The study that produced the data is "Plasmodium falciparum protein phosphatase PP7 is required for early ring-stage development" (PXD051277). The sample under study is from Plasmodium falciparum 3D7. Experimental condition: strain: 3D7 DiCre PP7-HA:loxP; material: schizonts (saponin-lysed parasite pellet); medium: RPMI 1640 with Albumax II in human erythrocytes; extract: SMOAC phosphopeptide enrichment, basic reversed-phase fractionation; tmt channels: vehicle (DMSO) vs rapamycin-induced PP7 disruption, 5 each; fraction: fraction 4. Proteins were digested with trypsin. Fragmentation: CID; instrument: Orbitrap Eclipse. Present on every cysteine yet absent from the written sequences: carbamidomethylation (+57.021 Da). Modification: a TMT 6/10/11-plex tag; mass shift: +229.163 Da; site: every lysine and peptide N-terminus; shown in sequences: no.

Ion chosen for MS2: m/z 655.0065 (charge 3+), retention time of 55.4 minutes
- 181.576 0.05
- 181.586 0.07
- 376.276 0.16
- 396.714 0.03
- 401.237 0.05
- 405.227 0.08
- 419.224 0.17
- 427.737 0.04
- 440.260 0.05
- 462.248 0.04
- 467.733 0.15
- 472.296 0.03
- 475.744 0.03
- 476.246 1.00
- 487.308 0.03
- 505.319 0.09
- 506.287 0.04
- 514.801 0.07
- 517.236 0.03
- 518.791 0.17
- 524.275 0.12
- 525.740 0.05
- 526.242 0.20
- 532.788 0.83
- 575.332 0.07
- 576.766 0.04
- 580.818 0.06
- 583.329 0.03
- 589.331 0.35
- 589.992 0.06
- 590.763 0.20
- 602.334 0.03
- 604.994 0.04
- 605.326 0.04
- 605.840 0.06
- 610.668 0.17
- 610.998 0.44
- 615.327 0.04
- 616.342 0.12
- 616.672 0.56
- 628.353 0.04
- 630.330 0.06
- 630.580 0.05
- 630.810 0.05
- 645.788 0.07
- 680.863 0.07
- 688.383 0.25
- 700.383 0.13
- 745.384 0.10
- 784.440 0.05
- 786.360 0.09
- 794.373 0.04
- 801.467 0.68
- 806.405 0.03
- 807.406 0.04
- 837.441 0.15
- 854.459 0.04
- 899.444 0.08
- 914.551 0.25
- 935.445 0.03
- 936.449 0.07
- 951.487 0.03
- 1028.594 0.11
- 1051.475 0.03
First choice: IENNHNIIS(ph)NEK [confident, 99%]
Mods: phosphorylation on S9; Formula: C75[13C]8H138N21[15N]2O29P; Calculated monoisotopic mass: 1961.9978 Da; Share of listed intensity explained: 61%; Bond coverage: 8 of 11; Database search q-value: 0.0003; From protein: Uncharacterized protein (PF3D7_1413700, Q8ILV8); Measured neutral mass: 1961.998 Da
Ion assignments:
- y1, 376.28
- y5-98(2+), 401.24
- b5(2+), 419.22
- b6-17(2+), 467.73
- b2, 472.30
- b6(2+), 476.25
- y2-18, 487.31
- y2, 505.32
- y7-98(2+), 514.80
- b7-17(2+), 524.28
- b7(2+), 532.79
- b8-17(2+), 580.82
- y8-98(2+), 583.33
- b8(2+), 589.33
- y3-17, 602.33
- b10-98(2+), 680.86
- y4-98, 688.38
- b4, 700.38
- b11-98(2+), 745.38
- y4, 786.36
- b11(2+), 794.37
- y5-98, 801.47
- b5, 837.44
- y5, 899.44
- y6-98, 914.55
- b6, 951.49
- y7-98, 1028.59